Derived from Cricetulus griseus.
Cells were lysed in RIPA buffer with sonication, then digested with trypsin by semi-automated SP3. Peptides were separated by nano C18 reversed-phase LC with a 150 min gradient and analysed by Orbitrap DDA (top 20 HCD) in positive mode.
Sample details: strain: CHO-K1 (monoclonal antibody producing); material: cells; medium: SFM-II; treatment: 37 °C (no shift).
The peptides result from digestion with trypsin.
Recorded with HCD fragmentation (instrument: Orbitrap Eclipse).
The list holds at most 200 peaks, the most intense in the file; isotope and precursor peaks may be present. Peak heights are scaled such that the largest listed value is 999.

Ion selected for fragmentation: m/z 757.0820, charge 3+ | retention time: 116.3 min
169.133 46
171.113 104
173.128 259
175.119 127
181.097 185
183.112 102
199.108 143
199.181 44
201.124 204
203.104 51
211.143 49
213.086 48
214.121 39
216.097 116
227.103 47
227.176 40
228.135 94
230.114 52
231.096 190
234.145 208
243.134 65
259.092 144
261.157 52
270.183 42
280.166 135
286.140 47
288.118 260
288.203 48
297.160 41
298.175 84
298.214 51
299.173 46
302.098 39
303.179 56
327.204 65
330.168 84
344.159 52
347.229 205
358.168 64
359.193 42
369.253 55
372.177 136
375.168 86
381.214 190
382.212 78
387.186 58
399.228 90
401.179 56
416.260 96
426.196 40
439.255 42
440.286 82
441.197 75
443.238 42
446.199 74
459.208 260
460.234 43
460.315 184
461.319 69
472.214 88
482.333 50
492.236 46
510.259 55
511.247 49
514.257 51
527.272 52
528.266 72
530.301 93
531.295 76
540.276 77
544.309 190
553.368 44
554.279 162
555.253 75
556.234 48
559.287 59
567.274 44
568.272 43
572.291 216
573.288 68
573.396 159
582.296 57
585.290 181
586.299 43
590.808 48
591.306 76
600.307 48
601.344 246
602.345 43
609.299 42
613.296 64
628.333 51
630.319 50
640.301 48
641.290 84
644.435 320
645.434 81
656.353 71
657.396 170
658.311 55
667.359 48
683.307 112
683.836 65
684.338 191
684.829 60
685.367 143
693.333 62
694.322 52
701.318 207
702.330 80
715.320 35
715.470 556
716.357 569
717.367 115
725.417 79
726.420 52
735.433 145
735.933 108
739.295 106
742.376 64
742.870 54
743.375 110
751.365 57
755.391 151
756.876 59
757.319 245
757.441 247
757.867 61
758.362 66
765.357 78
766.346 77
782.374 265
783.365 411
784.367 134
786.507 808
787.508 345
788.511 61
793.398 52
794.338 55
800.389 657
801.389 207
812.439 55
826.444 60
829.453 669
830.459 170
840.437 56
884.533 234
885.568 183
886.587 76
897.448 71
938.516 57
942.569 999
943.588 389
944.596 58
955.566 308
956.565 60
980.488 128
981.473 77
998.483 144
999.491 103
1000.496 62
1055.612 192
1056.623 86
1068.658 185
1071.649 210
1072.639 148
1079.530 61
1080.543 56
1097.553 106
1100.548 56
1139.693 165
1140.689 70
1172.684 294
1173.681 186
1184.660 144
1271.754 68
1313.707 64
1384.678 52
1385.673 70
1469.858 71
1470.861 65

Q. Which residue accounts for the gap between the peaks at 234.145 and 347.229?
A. The observed gap, 113.084, agrees with the residue mass of leucine or isoleucine (L/I), 113.084.

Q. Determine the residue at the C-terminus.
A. Lysine, symbol K.

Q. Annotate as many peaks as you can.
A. y2+ at 234.145 | y3+ at 347.229 | y4+ at 460.315 | y5+ at 573.396 | y6+ at 644.435 | y7+ at 715.470 | y8+ at 786.507 | y9+ at 885.568 | y11+ at 1071.649 | y12+ at 1172.684 | y13+ at 1271.754 | y15+ at 1469.858 | y15++ at 735.433 | b3+ at 230.114 | b4+ at 358.168 | b5+ at 472.214 | b7+ at 701.318 | b8+ at 800.389 | b9+ at 897.448 | b10+ at 998.483 | b11+ at 1097.553 | b14+ at 1384.678 | b6-H2O+ at 555.253 | b6-NH3+ at 556.234 | b7-H2O+ at 683.307 | b8-H2O+ at 782.374 | b8-NH3+ at 783.365 | b10-H2O+ at 980.488 | b10-NH3+ at 981.473 | b11-H2O+ at 1079.530 | internal GVA at 228.135 | internal VPT-H2O at 280.166 | internal EGV at 286.140 | internal TEG at 288.118 | internal VPT at 298.175 | internal ALL at 298.214 | internal GVAA at 299.173 | internal AAAL at 327.204 | internal VTEG at 387.186 | internal ASQN at 401.179 | internal PTVTE at 528.266 | internal PTVTEG at 585.290 | y4+ M+1 at 461.319 | y6+ M+1 at 645.434 | y15++ M+1 at 735.933 | b8-NH3+ M+1 at 784.367 | y8+ M+1 at 787.508 | y8+ M+2 at 788.511 | b8+ M+1 at 801.389 | b10+ M+1 at 999.491 | b10+ M+2 at 1000.496 | y12+ M+1 at 1173.681 | b14+ M+1 at 1385.673 | y15+ M+1 at 1470.861

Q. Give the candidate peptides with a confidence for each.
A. AASQNTQVPTVTEGVAAALLLSK
P(correct): 99%
Probably mixed in: SLEELLLDANQLR (2+), giving y1+ at 175.119 | b2+ at 201.124 | y2+ at 288.203 | b3+ at 330.168 | y3+ at 416.260 | b4+ at 459.208 | y4+ at 530.301 | b5+ at 572.291 | y5+ at 601.344 | y7+ at 829.453 | y9+ at 1055.612 | y10+ at 1184.660 | y11+ at 1313.707